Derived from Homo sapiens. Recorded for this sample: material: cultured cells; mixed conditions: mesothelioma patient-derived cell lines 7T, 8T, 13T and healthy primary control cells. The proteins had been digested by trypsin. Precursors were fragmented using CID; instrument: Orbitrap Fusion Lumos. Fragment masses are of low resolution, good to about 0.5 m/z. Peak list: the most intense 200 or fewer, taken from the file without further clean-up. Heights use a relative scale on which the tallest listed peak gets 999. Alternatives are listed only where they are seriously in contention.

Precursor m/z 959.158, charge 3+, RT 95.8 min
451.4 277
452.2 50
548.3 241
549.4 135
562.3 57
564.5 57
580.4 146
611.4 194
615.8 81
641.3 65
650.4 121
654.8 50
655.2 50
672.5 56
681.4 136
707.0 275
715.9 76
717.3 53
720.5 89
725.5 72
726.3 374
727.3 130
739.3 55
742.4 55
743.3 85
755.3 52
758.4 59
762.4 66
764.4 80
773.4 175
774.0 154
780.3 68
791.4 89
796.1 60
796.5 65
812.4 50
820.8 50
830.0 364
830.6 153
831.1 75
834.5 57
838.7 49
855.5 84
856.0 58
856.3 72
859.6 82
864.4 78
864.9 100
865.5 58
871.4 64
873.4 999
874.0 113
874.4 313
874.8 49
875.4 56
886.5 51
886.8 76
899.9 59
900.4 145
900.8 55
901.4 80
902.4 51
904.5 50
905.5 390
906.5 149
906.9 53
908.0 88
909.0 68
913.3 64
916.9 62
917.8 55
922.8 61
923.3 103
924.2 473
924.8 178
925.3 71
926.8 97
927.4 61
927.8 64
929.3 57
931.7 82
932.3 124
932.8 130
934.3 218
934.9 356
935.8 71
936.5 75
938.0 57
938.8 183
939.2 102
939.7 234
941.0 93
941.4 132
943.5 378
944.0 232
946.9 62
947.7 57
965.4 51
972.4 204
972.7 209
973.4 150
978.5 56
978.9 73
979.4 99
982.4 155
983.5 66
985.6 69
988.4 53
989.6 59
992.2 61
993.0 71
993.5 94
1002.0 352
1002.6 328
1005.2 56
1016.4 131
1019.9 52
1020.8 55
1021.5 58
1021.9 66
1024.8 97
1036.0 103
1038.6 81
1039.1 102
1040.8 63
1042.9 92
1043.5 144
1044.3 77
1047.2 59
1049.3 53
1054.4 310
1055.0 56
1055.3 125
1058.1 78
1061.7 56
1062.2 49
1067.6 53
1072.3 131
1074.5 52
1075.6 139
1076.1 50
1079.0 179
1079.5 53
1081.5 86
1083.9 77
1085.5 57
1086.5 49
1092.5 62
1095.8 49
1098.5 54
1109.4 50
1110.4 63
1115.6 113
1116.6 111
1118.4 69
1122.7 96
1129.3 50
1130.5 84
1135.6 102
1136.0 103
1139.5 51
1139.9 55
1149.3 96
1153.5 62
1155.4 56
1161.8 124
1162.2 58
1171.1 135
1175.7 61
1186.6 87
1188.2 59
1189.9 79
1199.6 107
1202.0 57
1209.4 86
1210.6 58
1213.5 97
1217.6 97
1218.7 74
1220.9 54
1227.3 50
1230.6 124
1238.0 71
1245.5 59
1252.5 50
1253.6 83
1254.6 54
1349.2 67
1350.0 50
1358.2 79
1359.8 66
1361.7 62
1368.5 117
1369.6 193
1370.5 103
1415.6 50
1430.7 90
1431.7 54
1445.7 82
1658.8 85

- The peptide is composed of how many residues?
  Residues: 21.

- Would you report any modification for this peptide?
  Yes, the peptide is modified: a TMTpro tag on the N-terminus, carbamidomethylation on C20 and a TMTpro tag on K21.

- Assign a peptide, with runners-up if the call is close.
  (tmtpro)-TAQDANPLDSIDLSSAVFDC(cam)K(tmtpro) (99%)

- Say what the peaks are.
  451.4 y1+ | 611.4 y2+ | 726.3 y3+ | 873.4 y4+ | 972.7 y5+ | 1043.5 y6+ | 1130.5 y7+ | 1217.6 y8+ | 1445.7 y10+ | 1042.9 y16++ | 1136.0 y18++ | 720.5 b4+ | 791.4 b5+ | 905.5 b6+ | 1002.6 b7+ | 1115.6 b8+ | 1230.6 b9+ | 1430.7 b11+ | 1658.8 b13+ | 830.0 b13++ | 1002.0 b17++ | 1075.6 b18++ | 855.5 y4-H2O+ | 943.5 b16-H2O++ | 773.4 b12++ or b5-H2O+ | 1213.5 b9-NH3+ or b20++ | 452.2 y1+ 13C | 727.3 y3+ 13C | 906.5 b6+ 13C | 1218.7 y8+ 13C | 1431.7 b11+ 13C

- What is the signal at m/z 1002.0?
  m/z 1002.0 is labelled b17++, which refers to the first 17 residues (TAQDANPLDSIDLSSAV), charge 2+.

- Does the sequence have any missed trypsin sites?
  Missed sites: 0.